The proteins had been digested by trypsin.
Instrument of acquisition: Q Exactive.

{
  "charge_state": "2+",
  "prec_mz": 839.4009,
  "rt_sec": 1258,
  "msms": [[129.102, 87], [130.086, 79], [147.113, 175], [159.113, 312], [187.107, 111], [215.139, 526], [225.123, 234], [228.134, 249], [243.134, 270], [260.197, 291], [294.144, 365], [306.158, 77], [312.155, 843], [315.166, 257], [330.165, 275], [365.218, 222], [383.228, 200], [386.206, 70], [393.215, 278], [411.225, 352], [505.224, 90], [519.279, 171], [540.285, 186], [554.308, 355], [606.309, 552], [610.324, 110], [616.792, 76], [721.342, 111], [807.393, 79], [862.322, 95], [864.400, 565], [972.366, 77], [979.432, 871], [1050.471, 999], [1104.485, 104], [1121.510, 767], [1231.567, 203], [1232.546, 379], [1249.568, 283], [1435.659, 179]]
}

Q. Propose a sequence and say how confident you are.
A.
1) ELSVQAAN(deam)GSNSGSDLK (0.99)

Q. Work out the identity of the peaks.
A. 1050.471 y11; 979.432 y10; 312.155 b3-H2O; 1121.510 y12; 864.400 y9; 606.309 y6; 215.139 a2; 1232.546 y13-NH3; 411.225 b4-H2O; 159.113 internal SV-CO; 260.197 y2; 1249.568 y13; 330.165 b3; 243.134 b2; 315.166 internal SVQ; 228.134 internal VQ; 225.123 b2-H2O; 1231.567 y13-H2O; 1435.659 y15; 147.113 y1; 519.279 y5; 187.107 internal SV; 610.324 b6-H2O; 1104.485 y12-NH3; 129.102 y1-H2O; 807.393 y8; 130.086 y1-NH3; 386.206 internal SVQA

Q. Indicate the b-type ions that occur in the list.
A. b2 and b3.